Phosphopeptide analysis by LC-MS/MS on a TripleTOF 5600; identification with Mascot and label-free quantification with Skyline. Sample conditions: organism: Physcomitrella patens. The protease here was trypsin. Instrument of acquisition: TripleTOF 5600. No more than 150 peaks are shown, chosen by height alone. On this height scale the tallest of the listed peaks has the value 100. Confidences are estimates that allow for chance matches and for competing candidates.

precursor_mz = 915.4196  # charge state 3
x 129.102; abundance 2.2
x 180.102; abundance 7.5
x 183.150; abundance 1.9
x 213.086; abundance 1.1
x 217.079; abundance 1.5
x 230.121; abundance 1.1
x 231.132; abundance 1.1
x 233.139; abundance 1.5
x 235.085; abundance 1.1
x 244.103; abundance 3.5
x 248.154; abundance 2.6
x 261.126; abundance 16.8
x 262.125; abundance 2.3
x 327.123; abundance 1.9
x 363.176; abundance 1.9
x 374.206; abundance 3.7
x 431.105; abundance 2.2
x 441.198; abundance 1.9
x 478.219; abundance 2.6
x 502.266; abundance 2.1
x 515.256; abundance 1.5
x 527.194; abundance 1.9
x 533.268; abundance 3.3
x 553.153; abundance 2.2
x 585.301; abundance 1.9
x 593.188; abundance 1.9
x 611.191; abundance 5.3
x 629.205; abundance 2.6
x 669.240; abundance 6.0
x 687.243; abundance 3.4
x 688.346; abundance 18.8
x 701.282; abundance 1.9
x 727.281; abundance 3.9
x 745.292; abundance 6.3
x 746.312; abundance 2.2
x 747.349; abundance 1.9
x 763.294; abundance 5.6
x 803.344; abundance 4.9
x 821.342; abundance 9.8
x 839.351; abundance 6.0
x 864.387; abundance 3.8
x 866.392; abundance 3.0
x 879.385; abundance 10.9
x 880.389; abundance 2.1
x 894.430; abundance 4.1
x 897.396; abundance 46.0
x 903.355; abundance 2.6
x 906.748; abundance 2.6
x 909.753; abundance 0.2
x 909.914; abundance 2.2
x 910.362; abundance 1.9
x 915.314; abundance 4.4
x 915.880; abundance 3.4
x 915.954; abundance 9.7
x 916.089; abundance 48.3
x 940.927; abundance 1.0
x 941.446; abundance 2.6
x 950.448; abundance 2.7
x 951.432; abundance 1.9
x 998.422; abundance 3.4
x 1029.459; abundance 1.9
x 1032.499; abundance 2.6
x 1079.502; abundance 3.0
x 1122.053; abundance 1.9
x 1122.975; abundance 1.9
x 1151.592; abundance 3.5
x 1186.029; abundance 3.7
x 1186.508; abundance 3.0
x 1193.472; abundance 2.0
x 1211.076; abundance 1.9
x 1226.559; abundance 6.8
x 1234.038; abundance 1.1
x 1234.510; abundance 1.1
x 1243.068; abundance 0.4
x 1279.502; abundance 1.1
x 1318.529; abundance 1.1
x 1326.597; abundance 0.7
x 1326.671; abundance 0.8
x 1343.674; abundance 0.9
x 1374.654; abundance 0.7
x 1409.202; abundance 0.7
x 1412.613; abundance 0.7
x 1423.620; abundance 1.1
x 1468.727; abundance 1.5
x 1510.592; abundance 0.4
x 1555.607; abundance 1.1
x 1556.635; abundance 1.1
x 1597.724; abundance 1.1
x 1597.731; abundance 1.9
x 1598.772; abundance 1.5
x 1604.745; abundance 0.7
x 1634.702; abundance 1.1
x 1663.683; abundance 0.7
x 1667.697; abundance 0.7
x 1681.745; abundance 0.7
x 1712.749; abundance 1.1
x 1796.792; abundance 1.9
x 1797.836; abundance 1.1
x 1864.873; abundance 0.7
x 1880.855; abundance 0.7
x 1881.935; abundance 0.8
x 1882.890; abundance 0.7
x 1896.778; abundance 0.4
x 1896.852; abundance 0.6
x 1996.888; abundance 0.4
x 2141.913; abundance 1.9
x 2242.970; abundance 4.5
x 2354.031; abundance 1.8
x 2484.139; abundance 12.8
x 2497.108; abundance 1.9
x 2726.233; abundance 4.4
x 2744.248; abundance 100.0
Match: LM(+15.99)IQTM(+15.99)NPADENKFEFDPLDDTK (prob. 0.99)
Mods: oxidation on M2 and oxidation on M6
Molecular formula: C118H182N28O43S2
Theoretical neutral mass: 2743.2357 Da
Explained intensity: 41%
Backbone bonds with an ion: 13 of 22
Explained peaks:
478.219: y4
688.346: y6 +PL
950.448: y8 +FD
1079.502: y9 +E
1226.559: y10 +F
1597.731: y13 +ENK
1712.749: y14 +D
1880.855: y16 +PA
940.927: y16^2+
2141.913: y18 +M(+15.99)N
2242.970: y19 +T
1186.029: y20^2+ +Q
2484.139: y21 +I
261.126: b2 +LM(+15.99)
374.206: b3 +I
502.266: b4 +Q
864.387: b7 +TM(+15.99)N
1032.499: b9 +PA
2497.108: b21
129.102: y1-H2O
231.132: y2-NH3
2354.031: y20-NH3
1234.038: y21-NH3^2+
585.301: b5-H2O
1326.597: b12-CH4SO
909.753: precursor-NH3^3+
2744.248: precursor
441.198: int(DPLD)